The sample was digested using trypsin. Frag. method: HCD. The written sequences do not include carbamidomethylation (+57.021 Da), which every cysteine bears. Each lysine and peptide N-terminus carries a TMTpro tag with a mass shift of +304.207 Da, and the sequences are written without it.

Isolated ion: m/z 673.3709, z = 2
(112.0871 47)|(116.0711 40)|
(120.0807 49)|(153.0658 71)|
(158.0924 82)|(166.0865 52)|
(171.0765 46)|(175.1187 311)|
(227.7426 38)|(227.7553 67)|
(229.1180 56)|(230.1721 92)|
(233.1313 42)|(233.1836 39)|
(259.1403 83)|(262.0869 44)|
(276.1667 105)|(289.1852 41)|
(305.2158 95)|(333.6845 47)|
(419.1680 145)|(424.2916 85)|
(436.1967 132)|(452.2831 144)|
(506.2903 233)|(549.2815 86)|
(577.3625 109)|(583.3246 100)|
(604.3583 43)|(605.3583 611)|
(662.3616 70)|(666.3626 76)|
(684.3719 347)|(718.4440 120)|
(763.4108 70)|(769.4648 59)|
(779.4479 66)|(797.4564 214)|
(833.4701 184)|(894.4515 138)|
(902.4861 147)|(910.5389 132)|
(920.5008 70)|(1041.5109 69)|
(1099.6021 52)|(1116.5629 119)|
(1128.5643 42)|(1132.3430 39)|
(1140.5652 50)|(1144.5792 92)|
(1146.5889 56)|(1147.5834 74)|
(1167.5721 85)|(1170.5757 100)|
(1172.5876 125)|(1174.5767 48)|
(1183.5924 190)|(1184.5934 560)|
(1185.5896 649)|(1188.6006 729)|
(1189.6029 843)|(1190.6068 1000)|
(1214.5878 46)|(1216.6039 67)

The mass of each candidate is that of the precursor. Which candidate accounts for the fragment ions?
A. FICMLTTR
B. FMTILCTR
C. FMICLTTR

Answer B: FMTILCTR. Ion matches (b and y): 4 for A, 12 for B and 6 for C.

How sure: almost certain, 99%
Ions assigned: 684.3719 = b3; 175.1187 = y1; 797.4564 = b4; 419.1680 = y3-NH3; 452.2831 = b1; 894.4515 = y7; 910.5389 = b5; 436.1967 = y3; 276.1667 = y2; 583.3246 = b2; 305.2158 = intact tag; 549.2815 = y4; 424.2916 = a1; 259.1403 = y2-NH3; 158.0924 = y1-NH3; 666.3626 = b3-H2O; 662.3616 = y5; 763.4108 = y6; 779.4479 = b4-H2O; 769.4648 = a4; 120.0807 = immonium F; 112.0871 = immonium R-NH3